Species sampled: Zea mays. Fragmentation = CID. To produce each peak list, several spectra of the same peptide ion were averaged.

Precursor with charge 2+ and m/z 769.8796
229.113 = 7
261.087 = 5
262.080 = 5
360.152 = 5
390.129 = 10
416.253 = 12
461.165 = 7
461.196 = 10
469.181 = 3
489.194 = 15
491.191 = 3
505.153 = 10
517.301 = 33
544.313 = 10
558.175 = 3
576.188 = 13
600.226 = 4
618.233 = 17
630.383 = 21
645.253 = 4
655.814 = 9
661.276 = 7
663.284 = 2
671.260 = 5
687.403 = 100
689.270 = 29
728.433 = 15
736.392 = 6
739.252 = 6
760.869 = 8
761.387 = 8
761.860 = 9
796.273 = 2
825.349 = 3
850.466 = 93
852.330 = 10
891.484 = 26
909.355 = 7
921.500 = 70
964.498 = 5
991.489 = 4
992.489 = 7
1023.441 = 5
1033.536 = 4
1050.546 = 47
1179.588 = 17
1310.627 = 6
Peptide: LDMEEAYGLTLQR
Estimated confidence: firm
Mods: none
Elemental formula: C66H107N17O23S
Monoisotopic mass: 1537.7446 Da
Cleavages seen: 9 of 12
Order not fixed by the main ion series: L1-D2, L11-R13
What each peak is:
b2: 229.113
int. ME: 261.087
b3: 360.152
int. MEE: 390.129
y3: 416.253
int. MEEA: 461.165
a4: 461.196
b4: 489.194
int. DMEE: 505.153
y4: 517.301
b5-H2O: 600.226
b5: 618.233
y5: 630.383
y11 2+: 655.814
a6: 661.276
b6-H2O: 671.260
y6: 687.403
b6: 689.270
p-H2O 2+: 760.869
y7: 850.466
b7: 852.330
b8: 909.355
y8: 921.500
y9: 1050.546
y10: 1179.588
y11: 1310.627